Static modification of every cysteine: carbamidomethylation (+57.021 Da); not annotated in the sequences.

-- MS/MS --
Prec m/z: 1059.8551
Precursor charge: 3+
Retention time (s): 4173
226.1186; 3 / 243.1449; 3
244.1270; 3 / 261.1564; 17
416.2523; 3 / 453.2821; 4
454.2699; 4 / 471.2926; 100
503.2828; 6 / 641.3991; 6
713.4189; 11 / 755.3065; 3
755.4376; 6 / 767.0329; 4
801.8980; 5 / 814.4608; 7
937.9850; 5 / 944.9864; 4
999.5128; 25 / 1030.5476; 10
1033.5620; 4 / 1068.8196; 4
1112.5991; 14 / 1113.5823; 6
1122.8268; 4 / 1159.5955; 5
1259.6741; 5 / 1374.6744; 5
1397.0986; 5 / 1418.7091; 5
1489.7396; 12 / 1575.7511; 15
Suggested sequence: KVTSSPITSEEESNLSNDFIDENGLPINK (almost certain)
Modifications: none
Calculated mass: 3176.5361 Da
Precursor error: +2.3 ppm
Share of listed intensity explained: 82%
Cleavages seen: 15 of 28
From protein: Nucleosome-remodeling factor subunit BPTF (BPTF, Q12830)
Location: 1669-1697
Protein's organism: Homo sapiens
Order taken from the database: K1-S4, P6-I7, S9-E10, E12-L15, S16-N17, D21-E22, G24-L25, P26-I27, N28-K29
What each peak is: 471.2926 y4 | 999.5128 y9 | 261.1564 y2 | 1575.7511 y14 | 1112.5991 y10 | 713.4189 b7 | 1030.5476 b10 | 814.4608 b8 | 503.2828 b5 | 755.4376 y7 | 641.3991 y6 | 1374.6744 y12 | 801.8980 b15^2+ | 1159.5955 b11 | 1259.6741 y11 | 453.2821 y4-18 | 454.2699 y4-17 | 416.2523 b4 | 243.1449 y2-18 | 244.1270 y2-17

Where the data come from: The sample is from Homo sapiens. Conditions of this sample: strain: U2OS; treatment: hydroxyurea; time: 2 h; extract: His10-SUMO-2 conjugate purification (denaturing). The protease here was trypsin. Fragmented using HCD.